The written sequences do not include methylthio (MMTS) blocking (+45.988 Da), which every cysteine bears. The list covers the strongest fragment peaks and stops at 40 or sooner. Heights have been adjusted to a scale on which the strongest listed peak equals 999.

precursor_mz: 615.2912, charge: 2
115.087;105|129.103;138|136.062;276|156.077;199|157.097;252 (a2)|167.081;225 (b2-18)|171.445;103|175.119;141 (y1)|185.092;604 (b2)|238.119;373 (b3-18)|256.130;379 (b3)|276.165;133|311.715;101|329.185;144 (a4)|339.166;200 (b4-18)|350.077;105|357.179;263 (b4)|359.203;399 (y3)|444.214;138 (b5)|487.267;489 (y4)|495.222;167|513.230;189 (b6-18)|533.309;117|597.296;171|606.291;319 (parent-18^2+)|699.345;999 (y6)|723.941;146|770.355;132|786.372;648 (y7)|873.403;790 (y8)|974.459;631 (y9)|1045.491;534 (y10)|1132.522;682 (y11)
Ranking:
* PSATSSPDQPSR	0.99
Modifications: none
Chemical formula: C49H80N16O21
Monoisotopic mass: 1228.5684 Da
Error: -0.4 ppm
Cleavages seen: 9 of 11
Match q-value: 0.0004
Source protein: Phosphatidylinositol-3,5-bisphosphate 3-phosphatase MTMR3 (MTMR3, Q13615)
Protein positions: 1001-1012
Species: Homo sapiens

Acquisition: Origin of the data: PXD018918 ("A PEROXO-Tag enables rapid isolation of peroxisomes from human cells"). In terms of species, the sample is from Homo sapiens. Recorded for this sample: strain: HEK293T; material: whole-cell lysate; extract: none (whole-cell digest); pool: Control-PEROXO and HA-PEROXO cells combined, high pH fractionated. Digested with trypsin. Instrument: Q Exactive HF-X.